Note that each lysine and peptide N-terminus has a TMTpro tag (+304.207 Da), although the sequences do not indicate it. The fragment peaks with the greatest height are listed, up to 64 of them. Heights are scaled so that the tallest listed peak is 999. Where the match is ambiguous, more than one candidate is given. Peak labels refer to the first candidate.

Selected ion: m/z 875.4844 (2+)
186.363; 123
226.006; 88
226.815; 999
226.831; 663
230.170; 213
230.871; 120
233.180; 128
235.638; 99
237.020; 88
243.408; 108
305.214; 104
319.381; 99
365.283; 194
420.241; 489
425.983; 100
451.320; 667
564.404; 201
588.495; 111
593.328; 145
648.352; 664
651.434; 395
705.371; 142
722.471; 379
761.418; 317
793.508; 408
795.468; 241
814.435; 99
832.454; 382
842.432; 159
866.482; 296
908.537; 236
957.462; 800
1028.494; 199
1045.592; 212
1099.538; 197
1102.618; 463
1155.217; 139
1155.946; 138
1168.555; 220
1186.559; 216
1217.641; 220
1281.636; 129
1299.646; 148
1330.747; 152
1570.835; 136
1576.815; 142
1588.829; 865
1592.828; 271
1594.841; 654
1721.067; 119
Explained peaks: y1 +K 451.320, y2 +I 564.404, y3 +S 651.434, y4 +A 722.471, y5 +A 793.508, y6 +D 908.537, y7 +H 1045.592, y8 +G 1102.618, y9 +D 1217.641, b1 +D 420.241, b3 +ID 648.352, b4 +G 705.371, b5 +H 842.432, b6 +D 957.462, b7 +A 1028.494, b8 +A 1099.538, b9 +S 1186.559, b10 +I 1299.646, b9-H2O 1168.555, b10-H2O 1281.636, a5 814.435, prec-H2O^2 866.482, tag ion 305.214
Peptide candidates:
#1 DIDGHDAASIK | 0.99
Modified residues: only the fixed ones
Elemental formula: C63[13C]14H126N16[15N]4O25
Calculated monoisotopic mass: 1748.9554 Da
Share of listed intensity explained: 51%
Bond coverage: 10 of 10
Observed mass: 1748.954 Da
Order taken from the database: none

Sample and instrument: For digestion, trypsin was used. The instrument was Orbitrap Fusion Lumos.